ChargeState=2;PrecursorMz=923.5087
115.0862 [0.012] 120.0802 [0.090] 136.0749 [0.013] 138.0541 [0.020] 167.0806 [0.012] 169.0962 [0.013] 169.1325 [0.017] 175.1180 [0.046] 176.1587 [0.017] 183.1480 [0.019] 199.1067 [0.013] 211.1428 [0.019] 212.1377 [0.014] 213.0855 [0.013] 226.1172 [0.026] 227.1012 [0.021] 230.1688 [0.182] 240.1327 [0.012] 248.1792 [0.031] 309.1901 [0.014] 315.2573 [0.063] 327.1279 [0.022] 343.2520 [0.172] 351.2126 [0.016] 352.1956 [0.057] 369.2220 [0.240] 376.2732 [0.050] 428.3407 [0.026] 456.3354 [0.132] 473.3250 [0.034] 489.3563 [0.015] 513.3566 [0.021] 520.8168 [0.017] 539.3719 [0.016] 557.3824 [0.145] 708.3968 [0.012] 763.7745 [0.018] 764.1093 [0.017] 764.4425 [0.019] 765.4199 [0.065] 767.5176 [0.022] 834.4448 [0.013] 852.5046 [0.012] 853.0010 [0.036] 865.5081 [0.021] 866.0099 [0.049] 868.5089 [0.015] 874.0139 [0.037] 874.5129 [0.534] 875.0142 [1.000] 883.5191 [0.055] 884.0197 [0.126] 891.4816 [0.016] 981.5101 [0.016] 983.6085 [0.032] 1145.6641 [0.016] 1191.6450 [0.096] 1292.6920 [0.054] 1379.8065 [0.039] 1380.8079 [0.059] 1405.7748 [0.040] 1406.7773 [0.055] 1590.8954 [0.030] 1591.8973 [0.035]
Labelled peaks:
* 875.0142 = prec-H3PO4++ iso1
* 874.5129 = prec-H3PO4++
* 369.2220 = y3
* 230.1688 = cleaved tag
* 343.2520 = b1
* 557.3824 = b3
* 456.3354 = b2
* 1191.6450 = y11-H3PO4
* 120.0802 = Imm-F
* 765.4199 = y7
* 315.2573 = a1
* 1380.8079 = b11-H3PO4 iso1
* 352.1956 = y3-NH3
* 1406.7773 = y13-H3PO4 iso1
* 1292.6920 = y12-H3PO4
* 175.1180 = y1
* 1405.7748 = y13-H3PO4
* 1379.8065 = b11-H3PO4
* 983.6085 = b7-H3PO4
* 428.3407 = a2
* 767.5176 = b5
* 227.1012 = internal-EP
* 183.1480 = internal-PL-CO
* 211.1428 = internal-PL
* 351.2126 = y3-H2O
* 981.5101 = y9-H3PO4
* 539.3719 = b3-H2O
* 834.4448 = y8-H3PO4
* 199.1067 = internal-TP
* 708.3968 = y6
Best match: [TMT6plex]-LITPLFS[Phospho]GPLEPPR - 0.99
PTMs: a TMT 6/10/11-plex tag on the N-terminus and phosphorylation on S7
Elemental formula: C81[13C]4H138N18[15N]O24P
Intensity explained: 79%
Bond coverage: 8 of 13
Observed mass: 1845.003 Da
Order not shown by the fragments: P4-L5, F6-S7, P9-E11

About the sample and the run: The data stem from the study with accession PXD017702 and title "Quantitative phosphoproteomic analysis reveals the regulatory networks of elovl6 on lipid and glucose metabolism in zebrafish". Origin (species): Danio rerio. The sample: material: liver; extract: IMAC phosphopeptide enrichment; tmt mix: wild type and elovl6 knockout livers. Digestion enzyme: trypsin. The instrument was Q Exactive Plus, and the fragmentation method was HCD.